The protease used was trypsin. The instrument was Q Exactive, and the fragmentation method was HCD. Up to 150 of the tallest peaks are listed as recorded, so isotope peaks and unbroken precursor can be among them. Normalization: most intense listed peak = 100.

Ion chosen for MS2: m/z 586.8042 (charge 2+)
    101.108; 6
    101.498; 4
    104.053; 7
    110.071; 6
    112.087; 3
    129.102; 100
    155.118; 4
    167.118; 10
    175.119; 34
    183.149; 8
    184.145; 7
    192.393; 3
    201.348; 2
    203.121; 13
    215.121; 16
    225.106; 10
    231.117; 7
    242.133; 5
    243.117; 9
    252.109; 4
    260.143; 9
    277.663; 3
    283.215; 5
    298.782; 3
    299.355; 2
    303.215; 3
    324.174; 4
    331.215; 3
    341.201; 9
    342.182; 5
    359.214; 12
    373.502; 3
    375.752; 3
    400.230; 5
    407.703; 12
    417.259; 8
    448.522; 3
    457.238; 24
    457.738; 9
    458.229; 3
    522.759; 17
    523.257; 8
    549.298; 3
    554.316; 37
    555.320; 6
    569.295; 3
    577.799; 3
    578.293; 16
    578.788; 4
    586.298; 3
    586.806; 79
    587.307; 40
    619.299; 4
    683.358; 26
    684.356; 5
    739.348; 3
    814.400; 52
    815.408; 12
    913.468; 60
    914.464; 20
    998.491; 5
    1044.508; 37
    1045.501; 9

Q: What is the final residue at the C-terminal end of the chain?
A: R (arginine).

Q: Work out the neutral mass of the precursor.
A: 1171.594 Da, calculated as (m/z − 1.00728) × 2.

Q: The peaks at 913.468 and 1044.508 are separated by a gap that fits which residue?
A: Taking the difference yields 131.040, in agreement with methionine (M), residue mass 131.040.

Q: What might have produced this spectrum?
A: KMVMEHNKR [0.99]

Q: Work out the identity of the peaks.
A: precursor^2 586.806, y7 913.468, y6 814.400, precursor^2 M+1 587.307, y4 554.316, y8 1044.508, y1 175.119, y5 683.358, y7^2 457.238, y7 M+1 914.464, y8^2 522.759, precursor-NH3^2 578.293, internal MV-CO 203.121, y6 M+1 815.408, y6^2 407.703, b3 359.214, b2-NH3 243.117, b3-H2O 341.201, b2 260.143, y7^2 M+1 457.738, y8^2 M+1 523.257, y3 417.259, internal MV 231.117, immonium M 104.053, a1 101.108, y4 M+1 555.320, immonium H 110.071, b8 998.491, y5^2 342.182, b2-H2O 242.133, y5 M+1 684.356, y3-NH3 400.230, b5 619.299, internal HN 252.109, precursor-H2O^2 577.799, y4^2 277.663, y2 303.215, a3 331.215, immonium R-NH3 112.087

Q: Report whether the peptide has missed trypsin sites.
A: Missed sites: 2, after K1 and K8.

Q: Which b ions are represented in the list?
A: b2, b3, b5 and b8.

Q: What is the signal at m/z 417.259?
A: Ion: y3. m/z: 417.259. Corresponds to the last 3 residues (NKR), charge 1+.